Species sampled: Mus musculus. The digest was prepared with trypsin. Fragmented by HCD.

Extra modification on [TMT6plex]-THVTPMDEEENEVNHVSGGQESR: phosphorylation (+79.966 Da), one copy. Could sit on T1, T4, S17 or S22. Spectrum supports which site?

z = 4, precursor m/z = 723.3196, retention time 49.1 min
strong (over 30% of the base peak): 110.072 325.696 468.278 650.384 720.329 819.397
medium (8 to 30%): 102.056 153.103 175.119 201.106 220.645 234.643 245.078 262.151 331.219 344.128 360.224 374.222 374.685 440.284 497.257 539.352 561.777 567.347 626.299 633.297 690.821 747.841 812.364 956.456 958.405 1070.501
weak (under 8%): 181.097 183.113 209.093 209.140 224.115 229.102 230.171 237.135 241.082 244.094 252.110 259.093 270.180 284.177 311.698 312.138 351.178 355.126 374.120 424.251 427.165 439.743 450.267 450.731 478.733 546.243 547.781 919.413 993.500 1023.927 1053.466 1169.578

A modification at T4 accounts for b1 at 331.219, b2 at 468.278 and b3 at 567.347, whereas one at T1 does not. A modification at T4 accounts for y7 at 720.329, y8 at 819.397 and y9 at 956.456, whereas one at S17 does not. y2 at 262.151, y7 at 720.329 and y8 at 819.397 can be explained by T4 but not by S22. Site assignment: T4 ([TMT6plex]-THVT[Phospho]PMDEEENEVNHVSGGQESR).

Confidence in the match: 0.99
Peak labels: 720.329 y7, 325.696 b4-H3PO4++, 468.278 b2, 110.072 imm(H), 650.384 b4-H3PO4, 819.397 y8, 497.257 b7-H3PO4++, 262.151 y2, 633.297 y6, 956.456 y9, 1070.501 y10, 102.056 imm(E), 374.222 b5-H3PO4++, 690.821 b10-H3PO4++, 567.347 b3, 331.219 b1, 175.119 y1, 344.128 internal-PMD, 626.299 b9-H3PO4++, 747.841 b11-H3PO4++, 812.364 b12-H3PO4++, 234.643 b2++, 561.777 b8-H3PO4++, 374.685 b4++, 440.284 a2, 539.352 a3, 201.106 internal-PM-CO, 245.078 internal-DE, 478.733 y9++, 244.094 internal-EN, 252.110 internal-NH, 374.120 internal-DEE, 230.171 tag ion, 1169.578 y11, 237.135 internal-HV, 209.140 internal-HV-CO, 284.177 b3++, 229.102 internal-PM, 259.093 internal-EE, 450.267 b2-H2O, 351.178 internal-VNH, 224.115 internal-NH-CO, 439.743 b6-H3PO4++, 1053.466 y10-NH3, 241.082 internal-EE-H2O, 993.500 b7-H3PO4, 546.243 b7++